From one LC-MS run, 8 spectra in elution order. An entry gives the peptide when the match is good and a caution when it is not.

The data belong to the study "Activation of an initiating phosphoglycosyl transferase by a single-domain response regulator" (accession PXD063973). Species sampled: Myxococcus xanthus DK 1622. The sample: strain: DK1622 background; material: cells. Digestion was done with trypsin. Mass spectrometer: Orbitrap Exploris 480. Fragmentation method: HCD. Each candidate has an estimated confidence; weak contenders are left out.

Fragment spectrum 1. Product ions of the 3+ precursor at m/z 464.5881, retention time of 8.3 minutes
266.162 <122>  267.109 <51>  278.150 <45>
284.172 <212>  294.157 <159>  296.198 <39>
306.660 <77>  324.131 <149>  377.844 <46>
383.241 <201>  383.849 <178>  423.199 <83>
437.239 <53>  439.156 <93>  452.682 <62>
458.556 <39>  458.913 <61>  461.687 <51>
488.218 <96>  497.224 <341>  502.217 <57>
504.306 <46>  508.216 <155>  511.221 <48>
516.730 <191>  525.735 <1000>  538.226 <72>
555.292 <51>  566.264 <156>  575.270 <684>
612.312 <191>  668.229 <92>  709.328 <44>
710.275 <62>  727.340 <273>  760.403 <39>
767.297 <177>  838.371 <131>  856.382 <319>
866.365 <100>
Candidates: {"LRPHQSEQLQR": "50%"}
Explained peaks:
458.913: prec-NH3+++
504.306: b4
760.403: y6

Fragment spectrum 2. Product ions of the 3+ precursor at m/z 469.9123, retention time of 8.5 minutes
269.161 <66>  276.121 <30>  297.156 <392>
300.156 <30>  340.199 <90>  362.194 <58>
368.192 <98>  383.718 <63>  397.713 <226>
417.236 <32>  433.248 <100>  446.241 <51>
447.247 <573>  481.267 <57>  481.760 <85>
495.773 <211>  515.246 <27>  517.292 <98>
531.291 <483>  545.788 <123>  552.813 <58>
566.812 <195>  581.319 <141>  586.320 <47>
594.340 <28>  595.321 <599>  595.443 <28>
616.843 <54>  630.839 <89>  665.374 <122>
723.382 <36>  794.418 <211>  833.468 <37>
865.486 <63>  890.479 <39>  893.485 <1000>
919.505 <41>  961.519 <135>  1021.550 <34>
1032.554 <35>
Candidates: {"VEASGK[+14.0157]HAVPAAGAE": "85%"}
Theoretical neutral mass: 1406.7154 Da
Mass error: -0.2 ppm
Bond coverage: 11 of 14
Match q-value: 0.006
Protein: Serine/threonine protein kinase (MXAN_0871, Q1DDZ1)
Explained peaks:
893.485: b9
595.321: b13++
447.247: b9++
531.291: b11++
297.156: PAAG internal
397.713: b8++
495.773: b10++
794.418: b8
566.812: b12++
545.788: y12-H2O++
368.192: PAAGA internal
630.839: b14++
865.486: a9
362.194: b7++
586.320: b6
723.382: b7
1021.550: y11
276.121: y3
300.156: b3
515.246: y6

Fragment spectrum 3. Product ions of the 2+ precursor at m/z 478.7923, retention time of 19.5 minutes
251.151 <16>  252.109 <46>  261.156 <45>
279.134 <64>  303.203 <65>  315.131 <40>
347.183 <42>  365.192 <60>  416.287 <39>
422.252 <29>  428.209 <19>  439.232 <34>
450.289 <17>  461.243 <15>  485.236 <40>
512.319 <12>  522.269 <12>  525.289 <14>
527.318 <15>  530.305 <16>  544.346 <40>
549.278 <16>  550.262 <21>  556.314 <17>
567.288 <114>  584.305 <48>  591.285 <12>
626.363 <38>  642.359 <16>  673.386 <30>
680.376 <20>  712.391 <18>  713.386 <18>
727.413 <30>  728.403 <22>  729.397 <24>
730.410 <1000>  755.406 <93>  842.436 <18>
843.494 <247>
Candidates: {"LAVEAAAALK": "75%"}
Explained peaks:
843.494: y9
544.346: y6
673.386: y7
422.252: y9++
527.318: y6-NH3

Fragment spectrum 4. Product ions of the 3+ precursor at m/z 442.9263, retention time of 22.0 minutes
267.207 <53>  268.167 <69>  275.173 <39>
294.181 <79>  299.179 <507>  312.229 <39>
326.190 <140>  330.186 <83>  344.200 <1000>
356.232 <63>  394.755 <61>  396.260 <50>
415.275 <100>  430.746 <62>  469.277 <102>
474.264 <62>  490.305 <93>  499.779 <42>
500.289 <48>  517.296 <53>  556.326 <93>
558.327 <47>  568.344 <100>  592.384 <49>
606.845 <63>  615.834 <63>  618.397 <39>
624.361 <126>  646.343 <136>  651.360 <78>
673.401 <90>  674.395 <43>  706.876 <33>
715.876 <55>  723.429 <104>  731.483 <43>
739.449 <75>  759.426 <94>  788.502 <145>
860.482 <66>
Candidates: {"KTAPAVLEELGAK": "80%"}
Explained peaks:
646.343: y6
469.277: b5
568.344: b6
759.426: y7
517.296: y5
275.173: y3

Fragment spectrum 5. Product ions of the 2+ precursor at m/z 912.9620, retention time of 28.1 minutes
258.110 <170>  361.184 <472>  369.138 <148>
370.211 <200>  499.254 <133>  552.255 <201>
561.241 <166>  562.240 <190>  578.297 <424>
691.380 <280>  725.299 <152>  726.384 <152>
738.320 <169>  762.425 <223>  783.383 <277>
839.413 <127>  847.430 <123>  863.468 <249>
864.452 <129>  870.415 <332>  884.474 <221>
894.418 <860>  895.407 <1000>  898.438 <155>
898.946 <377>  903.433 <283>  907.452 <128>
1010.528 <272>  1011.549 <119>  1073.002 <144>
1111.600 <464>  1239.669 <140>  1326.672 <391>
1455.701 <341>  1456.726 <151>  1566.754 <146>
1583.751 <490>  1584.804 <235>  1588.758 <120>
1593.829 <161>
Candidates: {"IQQESQTFTAISNVMK": "99%"}
Theoretical neutral mass: 1823.9087 Da
Mass error: +0.4 ppm
Bond coverage: 9 of 15
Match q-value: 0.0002
Protein: Uncharacterized protein (MXAN_2434, Q1D9L9)
Explained peaks:
1583.751: y14
1111.600: y10
578.297: y5
1326.672: y12
1455.701: y13
691.380: y6
783.383: y14-H2O++
1010.528: y9
863.468: y8
762.425: y7
370.211: b3
1566.754: y14-NH3
499.254: b4
847.430: y15-H2O++

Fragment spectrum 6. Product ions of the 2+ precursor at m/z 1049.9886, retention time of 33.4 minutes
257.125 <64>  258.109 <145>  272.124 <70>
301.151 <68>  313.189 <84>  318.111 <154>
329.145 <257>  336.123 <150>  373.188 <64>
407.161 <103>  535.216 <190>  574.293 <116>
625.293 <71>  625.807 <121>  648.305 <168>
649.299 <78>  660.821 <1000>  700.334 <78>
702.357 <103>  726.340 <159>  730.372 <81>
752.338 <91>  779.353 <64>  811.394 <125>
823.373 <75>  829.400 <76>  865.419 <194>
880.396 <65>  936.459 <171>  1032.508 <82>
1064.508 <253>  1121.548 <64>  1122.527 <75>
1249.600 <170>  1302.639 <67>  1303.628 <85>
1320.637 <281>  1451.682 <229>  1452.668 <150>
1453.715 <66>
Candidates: {"LAGGFQQYAQGQAMLGAAEGM": "99%"}
Theoretical neutral mass: 2097.9612 Da
Mass error: +0.7 ppm
Bond coverage: 12 of 20
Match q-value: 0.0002
Protein: Antifreeze protein (MXAN_5582, Q1D0V2)
Explained peaks:
1320.637: b13
329.145: GAAE internal
1064.508: b10
1451.682: b14
865.419: b8
535.216: y6
936.459: b9
1249.600: b12
648.305: y7
318.111: y3-H2O
336.123: y3
258.109: AEG internal
574.293: b6
702.357: b7
407.161: y4
1303.628: b13-NH3
313.189: LGAA internal
272.124: AAE internal
1302.639: b13-H2O
373.188: AMLG internal
257.125: QQ internal
779.353: y8
1121.548: b11

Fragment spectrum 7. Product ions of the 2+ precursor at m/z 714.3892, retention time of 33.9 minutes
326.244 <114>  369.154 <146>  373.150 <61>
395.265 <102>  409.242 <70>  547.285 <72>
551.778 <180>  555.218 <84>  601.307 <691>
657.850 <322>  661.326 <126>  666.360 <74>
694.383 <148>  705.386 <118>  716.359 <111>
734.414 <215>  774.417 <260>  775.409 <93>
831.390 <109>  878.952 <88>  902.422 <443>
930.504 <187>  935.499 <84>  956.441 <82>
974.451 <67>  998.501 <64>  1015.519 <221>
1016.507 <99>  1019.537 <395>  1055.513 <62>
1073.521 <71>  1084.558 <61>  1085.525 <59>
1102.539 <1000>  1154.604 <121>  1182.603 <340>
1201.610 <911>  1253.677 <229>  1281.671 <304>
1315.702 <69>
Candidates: {"LLVSIADVGEYVK, carrying a sodium ion in place of a proton (+21.982 Da) at an undetermined site": "90%"}
Protein: exoribonuclease II (MXAN_0024, Q1DGB6)
Explained peaks:
1102.539: y10
1201.610: y11
601.307: y11++
902.422: y8
1019.537: b10
1182.603: b11
657.850: y12++
1281.671: b12
1253.677: a12
551.778: y10++
1154.604: a11
705.386: prec-H2O++
326.244: b3
716.359: y6
831.390: y7
395.265: b4-H2O
409.242: y3

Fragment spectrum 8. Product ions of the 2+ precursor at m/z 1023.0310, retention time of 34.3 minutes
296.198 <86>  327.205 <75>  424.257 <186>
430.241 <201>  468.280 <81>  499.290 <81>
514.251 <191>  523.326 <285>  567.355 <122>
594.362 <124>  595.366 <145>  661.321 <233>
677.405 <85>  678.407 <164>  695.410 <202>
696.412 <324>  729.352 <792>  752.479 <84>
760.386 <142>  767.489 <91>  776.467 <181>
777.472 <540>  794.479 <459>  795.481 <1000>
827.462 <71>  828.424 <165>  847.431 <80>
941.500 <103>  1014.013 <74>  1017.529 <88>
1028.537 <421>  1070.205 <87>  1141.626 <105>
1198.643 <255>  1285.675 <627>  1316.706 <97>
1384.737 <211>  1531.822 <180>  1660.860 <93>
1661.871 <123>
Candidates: {"PSSLEFVSGISLVPSDSPAR": "99%"}
Theoretical neutral mass: 2044.0477 Da
Mass error: -0.1 ppm
Bond coverage: 11 of 19
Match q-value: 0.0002
Protein: histidine kinase (MXAN_6866, Q1CX90)
Explained peaks:
729.352: y7
1285.675: y13
1028.537: y10
1198.643: y12
661.321: b6
1384.737: y14
430.241: y4
514.251: b5
1531.822: y15
828.424: y8
760.386: b7
1661.871: y16 13C
1141.626: y11
941.500: y9
1316.706: b13
1660.860: y16
1017.529: b10
847.431: b8
1014.013: prec-H2O++